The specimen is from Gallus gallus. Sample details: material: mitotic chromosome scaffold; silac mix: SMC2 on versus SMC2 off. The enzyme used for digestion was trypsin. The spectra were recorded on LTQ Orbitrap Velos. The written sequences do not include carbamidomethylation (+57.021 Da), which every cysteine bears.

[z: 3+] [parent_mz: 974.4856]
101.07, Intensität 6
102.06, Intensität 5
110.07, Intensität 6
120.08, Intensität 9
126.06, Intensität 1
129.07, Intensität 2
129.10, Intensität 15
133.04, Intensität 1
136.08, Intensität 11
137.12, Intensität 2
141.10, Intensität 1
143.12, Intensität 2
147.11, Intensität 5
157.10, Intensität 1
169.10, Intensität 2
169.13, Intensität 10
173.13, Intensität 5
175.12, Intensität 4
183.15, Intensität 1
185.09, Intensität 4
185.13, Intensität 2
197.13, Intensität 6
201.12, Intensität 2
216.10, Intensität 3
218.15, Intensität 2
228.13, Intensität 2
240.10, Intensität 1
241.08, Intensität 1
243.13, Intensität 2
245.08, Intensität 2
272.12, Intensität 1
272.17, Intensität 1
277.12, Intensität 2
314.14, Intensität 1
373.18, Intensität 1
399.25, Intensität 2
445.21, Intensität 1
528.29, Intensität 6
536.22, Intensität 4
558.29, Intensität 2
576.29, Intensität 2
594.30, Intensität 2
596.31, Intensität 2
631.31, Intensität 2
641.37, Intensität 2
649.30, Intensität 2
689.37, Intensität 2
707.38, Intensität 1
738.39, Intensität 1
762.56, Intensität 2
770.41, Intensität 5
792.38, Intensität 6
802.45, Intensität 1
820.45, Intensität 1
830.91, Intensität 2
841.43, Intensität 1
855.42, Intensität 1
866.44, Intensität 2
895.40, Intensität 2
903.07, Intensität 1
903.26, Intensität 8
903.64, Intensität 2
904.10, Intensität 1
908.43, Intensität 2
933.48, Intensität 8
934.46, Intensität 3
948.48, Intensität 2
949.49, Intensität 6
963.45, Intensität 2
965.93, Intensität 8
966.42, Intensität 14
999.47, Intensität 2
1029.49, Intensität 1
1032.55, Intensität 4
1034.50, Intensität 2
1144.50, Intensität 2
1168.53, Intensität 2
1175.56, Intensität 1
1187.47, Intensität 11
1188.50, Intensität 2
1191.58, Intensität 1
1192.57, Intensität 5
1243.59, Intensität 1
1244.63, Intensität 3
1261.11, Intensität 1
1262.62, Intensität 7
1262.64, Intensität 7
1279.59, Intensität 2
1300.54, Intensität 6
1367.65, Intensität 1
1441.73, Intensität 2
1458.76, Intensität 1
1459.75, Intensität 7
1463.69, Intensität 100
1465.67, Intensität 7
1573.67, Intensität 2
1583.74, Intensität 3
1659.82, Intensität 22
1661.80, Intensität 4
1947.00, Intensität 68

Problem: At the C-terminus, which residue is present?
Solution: The residue is lysine (K).

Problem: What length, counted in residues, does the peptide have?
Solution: Peptide length = 27 residues.

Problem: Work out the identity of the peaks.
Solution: 101.07 immonium Q | 102.06 a1 | 133.04 immonium C(cam) | 136.08 immonium Y | 137.12 y1-H2O | 245.08 b2 | 272.12 internal PSS | 314.14 internal QNA | 528.29 y5 | 576.29 b6-H2O | 594.30 b6 | 596.31 b11^2 | 631.31 y11-H2O^2 | 641.37 y6 | 689.37 b7-H2O | 707.38 b7 | 770.41 y7 | 802.45 b8-H2O | 820.45 b8 | 933.48 y8 | 949.49 b9 | 1032.55 y9 | 1175.56 y10-NH3 | 1192.57 y10 | 1244.63 b12-H2O | 1262.64 b12 | 1279.59 y11 | 1441.73 b14-NH3 | 1458.76 b14 | 1463.69 y13 | 1659.82 y15

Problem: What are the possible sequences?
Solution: EDGK[Label:13C(6)15N(2)]GVLLEQNAPVPSSCVYELGNTTK[Label:13C(6)15N(2)]
Confidence: firm

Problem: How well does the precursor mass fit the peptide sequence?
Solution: Calculation gives m/z 974.4892, hence an error of -3.7 ppm.